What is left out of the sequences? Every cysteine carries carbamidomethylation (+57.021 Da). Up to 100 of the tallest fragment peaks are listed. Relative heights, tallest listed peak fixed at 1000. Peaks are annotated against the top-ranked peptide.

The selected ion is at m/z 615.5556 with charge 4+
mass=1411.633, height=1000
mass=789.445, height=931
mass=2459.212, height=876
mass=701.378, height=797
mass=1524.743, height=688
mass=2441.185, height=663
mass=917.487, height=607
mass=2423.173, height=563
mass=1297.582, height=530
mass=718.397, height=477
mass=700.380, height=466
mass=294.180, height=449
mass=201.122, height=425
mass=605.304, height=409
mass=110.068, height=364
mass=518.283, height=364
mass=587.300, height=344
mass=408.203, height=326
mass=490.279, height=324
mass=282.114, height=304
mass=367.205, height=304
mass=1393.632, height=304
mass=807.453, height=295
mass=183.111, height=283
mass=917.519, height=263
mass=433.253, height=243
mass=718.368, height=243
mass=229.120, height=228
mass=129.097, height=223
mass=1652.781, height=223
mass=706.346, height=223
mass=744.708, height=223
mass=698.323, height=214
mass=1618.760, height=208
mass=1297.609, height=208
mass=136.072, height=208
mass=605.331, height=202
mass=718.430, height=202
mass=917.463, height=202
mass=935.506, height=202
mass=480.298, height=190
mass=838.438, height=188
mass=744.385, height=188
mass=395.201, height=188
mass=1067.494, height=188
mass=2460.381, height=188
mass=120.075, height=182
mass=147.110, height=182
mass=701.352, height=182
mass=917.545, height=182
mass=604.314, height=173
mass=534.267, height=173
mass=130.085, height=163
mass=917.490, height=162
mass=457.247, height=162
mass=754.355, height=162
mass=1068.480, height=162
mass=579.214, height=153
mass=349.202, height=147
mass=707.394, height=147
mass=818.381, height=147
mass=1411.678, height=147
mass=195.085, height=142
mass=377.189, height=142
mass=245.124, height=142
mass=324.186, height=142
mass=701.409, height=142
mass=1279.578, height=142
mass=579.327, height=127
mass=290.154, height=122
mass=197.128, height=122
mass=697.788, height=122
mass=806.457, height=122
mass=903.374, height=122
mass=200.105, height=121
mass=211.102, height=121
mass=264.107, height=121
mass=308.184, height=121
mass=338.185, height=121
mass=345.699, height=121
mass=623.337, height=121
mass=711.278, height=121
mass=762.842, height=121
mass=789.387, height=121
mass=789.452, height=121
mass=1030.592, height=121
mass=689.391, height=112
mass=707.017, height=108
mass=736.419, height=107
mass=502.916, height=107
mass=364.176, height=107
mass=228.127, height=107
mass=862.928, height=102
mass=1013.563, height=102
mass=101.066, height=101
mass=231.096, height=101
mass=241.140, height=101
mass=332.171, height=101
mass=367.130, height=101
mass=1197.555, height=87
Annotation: y1-17 (130.085) | y1 (147.110) | a2 (201.122) | b2 (229.120) | y2 (294.180) | b3-18 (324.186) | int. HSI (338.185) | y3 (457.247) | y4 (604.314) | b6-18 (605.304) | b12-18(2+) (623.337) | y5 (701.378) | b7-18 (718.397) | y12-17(2+) (754.355) | y13-17(2+) (818.381) | y6 (838.438) | b9-18 (917.487) | b9 (935.506) | y8 (1067.494) | y10-18 (1279.578) | y10 (1297.582) | y11-18 (1393.632) | y11 (1411.633) | y13 (1652.781) | precursor (2459.212)
Interpretation: EVLGHSIAQLNTENDHPFYFK [99%]
Mods: none; Monoisotopic mass: 2458.1917 Da; Precursor mass error: +0.6 ppm; Protein's organism: Mus musculus; Neutral mass: 2458.193 Da

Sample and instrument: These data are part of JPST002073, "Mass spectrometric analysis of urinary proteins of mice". The sample material stems from Mus musculus. Sample conditions: material: urine. Proteins were subjected to digestion with trypsin. These spectra were measured on TripleTOF 5600.